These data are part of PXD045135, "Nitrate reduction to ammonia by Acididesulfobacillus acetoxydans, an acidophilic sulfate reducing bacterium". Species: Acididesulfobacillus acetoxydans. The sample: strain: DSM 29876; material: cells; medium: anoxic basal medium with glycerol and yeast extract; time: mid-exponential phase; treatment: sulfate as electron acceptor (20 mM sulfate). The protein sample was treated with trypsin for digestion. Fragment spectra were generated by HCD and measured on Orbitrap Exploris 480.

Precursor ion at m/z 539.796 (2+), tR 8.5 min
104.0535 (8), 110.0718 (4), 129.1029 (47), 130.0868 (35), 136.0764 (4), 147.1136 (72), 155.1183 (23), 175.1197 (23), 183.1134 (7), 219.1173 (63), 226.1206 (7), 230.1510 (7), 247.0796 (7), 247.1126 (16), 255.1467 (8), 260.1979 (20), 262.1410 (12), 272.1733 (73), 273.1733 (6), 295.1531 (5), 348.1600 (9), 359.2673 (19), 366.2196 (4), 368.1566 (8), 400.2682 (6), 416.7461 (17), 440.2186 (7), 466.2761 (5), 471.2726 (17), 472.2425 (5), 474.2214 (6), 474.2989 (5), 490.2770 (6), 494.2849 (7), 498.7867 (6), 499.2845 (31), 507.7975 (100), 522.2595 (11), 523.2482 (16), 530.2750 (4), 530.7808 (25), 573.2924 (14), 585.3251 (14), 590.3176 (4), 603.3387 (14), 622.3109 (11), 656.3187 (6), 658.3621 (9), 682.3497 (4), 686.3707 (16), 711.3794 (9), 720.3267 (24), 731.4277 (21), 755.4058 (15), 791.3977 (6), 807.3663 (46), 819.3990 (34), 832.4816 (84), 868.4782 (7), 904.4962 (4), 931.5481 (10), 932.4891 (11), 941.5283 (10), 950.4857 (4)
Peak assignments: 147.1136 = y1; 260.1979 = y2; 359.2673 = y3; 474.2989 = y4; 603.3387 = y5; 731.4277 = y6; 366.2196 = y6^2; 832.4816 = y7; 416.7461 = y7^2; 931.5481 = y8; 466.2761 = y8^2; 247.1126 = b2; 348.1600 = b3; 720.3267 = b6; 819.3990 = b7; 932.4891 = b8; 129.1029 = y1-H2O; 130.0868 = y1-NH3; 585.3251 = y5-H2O; 183.1134 = b2-CH4SO; 868.4782 = b8-CH4SO; 219.1173 = a2; 791.3977 = a7; 507.7975 = p-CH4SO^2; 230.1510 = int. TK; 472.2425 = int. KEDV; 474.2214 = int. TKED; 104.0535 = immonium M
Candidate peptides: {"M[Oxidation]VTKEDVLK": "99%"}
Share of listed intensity explained: 59%; Organism: Acididesulfobacillus acetoxydans